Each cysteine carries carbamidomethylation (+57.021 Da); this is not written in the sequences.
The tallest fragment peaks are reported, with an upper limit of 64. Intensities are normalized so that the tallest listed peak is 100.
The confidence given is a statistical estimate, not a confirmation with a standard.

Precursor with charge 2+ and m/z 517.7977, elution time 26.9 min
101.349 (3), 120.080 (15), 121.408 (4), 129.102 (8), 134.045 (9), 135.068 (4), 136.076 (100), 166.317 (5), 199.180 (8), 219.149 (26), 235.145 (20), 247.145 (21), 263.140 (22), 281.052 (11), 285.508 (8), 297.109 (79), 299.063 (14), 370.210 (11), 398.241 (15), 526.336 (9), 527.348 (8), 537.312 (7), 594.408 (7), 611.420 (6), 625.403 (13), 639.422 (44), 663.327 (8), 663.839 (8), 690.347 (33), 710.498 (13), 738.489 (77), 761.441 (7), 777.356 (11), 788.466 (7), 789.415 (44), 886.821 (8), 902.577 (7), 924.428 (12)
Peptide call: IKNVAIVYD - 98%
Backbone bonds with an ion: 4 of 8
Termini: one end was not made by the enzyme
Peaks accounted for:
134.045 y1
136.076 immonium Y
219.149 b4-18(2+)
235.145 VY-28 internal
263.140 VY internal
297.109 y2
398.241 NVAI internal
526.336 b5
639.422 b6
710.498 a7
738.489 b7

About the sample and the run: Species of origin: Ferrimicrobium acidiphilum DSM 19497. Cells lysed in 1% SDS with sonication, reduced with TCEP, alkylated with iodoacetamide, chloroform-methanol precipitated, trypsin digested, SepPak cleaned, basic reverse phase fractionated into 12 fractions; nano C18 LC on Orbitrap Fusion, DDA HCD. Recorded for this sample: strain: DSM 19497; material: cells. The peptides result from digestion with trypsin. The fragmentation method was HCD, and the measurements were made on Orbitrap Fusion.